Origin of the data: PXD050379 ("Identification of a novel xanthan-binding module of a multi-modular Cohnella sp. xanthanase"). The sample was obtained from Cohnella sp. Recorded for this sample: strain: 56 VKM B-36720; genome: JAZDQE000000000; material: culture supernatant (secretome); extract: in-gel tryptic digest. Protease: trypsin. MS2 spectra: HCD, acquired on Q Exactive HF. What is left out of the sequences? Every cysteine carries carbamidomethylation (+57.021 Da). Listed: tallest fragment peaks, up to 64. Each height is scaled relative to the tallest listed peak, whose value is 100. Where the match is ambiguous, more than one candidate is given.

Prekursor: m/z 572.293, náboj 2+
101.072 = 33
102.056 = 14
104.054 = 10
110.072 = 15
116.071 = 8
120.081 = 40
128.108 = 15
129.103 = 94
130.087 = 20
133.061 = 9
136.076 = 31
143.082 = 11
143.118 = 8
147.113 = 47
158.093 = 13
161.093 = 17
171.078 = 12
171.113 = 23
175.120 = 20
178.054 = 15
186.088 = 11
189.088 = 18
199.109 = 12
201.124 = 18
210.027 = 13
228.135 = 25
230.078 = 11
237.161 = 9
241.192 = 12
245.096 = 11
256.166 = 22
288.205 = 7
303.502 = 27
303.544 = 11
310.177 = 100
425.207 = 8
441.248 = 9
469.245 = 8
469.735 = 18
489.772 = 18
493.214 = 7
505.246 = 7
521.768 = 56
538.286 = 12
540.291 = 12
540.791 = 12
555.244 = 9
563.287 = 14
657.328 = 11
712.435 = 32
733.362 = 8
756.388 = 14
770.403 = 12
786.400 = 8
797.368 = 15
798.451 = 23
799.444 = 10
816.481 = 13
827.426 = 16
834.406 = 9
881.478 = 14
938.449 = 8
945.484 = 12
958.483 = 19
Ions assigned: y(1)+ (147.113), y(2)+ (310.177), y(3)+ (425.207), y(4)+ (538.286), y(6)+ (798.451), y(7)+ (945.484), y(8)++ (521.768), b(2)+ (199.109), b(4)+ (493.214), b(7)+ (834.406), y(1)-H2O+ (129.103), y(1)-NH3+ (130.087), y(7)-CH4SO+ (881.478), y(8)-CH4SO++ (489.772), a(2)+ (171.113), parent-CH4SO++ (540.291), parent-H2O++ (563.287), internal-PM(+15.99)FL (505.246), internal-PM(+15.99)FLLD (733.362), immonium M (104.054), immonium F (120.081), immonium Y (136.076), parent-CH4SO++ M+1 (540.791)
Leading candidate: TPM(+15.99)FLLDYK (99%)
Mods: oxidation on M3
Theoretical neutral mass: 1142.5682 Da
Share of listed intensity explained: 50%
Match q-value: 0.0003
Measured neutral mass: 1142.571 Da
Order taken from the database: none